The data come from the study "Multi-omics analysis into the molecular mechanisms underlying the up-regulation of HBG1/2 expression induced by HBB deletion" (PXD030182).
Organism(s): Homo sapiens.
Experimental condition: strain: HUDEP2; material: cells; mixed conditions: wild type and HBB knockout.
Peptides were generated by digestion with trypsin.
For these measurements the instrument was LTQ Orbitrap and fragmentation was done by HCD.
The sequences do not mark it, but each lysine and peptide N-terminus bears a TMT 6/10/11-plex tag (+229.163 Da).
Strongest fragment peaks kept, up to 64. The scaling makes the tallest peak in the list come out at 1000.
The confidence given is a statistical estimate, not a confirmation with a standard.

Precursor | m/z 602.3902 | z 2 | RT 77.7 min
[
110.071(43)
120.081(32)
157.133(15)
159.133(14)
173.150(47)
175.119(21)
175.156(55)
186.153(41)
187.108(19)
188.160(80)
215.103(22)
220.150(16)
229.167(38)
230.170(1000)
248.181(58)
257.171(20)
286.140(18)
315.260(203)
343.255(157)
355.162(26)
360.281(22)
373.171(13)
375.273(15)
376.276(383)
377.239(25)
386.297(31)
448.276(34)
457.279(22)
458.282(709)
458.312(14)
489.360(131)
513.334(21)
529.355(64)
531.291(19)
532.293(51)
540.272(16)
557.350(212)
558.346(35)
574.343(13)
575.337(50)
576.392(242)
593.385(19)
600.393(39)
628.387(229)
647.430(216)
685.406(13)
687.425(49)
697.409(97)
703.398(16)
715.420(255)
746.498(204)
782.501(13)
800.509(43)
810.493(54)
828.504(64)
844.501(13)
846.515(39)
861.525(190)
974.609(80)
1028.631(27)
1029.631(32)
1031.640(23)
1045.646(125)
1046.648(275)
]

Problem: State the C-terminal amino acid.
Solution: Lysine, written K.

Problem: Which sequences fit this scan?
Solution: IDVASIK - 99%

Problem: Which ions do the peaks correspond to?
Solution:
- 187.11: internal DV-CO
- 215.10: internal DV
- 230.17: cleaved tag
- 286.14: internal DVA
- 315.26: a(1)
- 343.26: b(1)
- 373.17: internal DVAS
- 376.28: y(1)
- 458.28: b(2)
- 489.36: y(2)
- 529.36: a(3)
- 557.35: b(3)
- 576.39: y(3)
- 593.39: parent-H2O++
- 600.39: a(4)
- 628.39: b(4)
- 647.43: y(4)
- 687.43: a(5)
- 697.41: b(5)-H2O
- 715.42: b(5)
- 746.50: y(5)
- 800.51: a(6)
- 810.49: b(6)-H2O
- 828.50: b(6)
- 844.50: y(6)-NH3
- 861.53: y(6)

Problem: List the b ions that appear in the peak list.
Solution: b1, b2, b3, b4, b5 and b6.

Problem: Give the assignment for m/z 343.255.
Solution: The peak at m/z 343.255 is the ion b(1), which here means the first residue (I), charge 1+.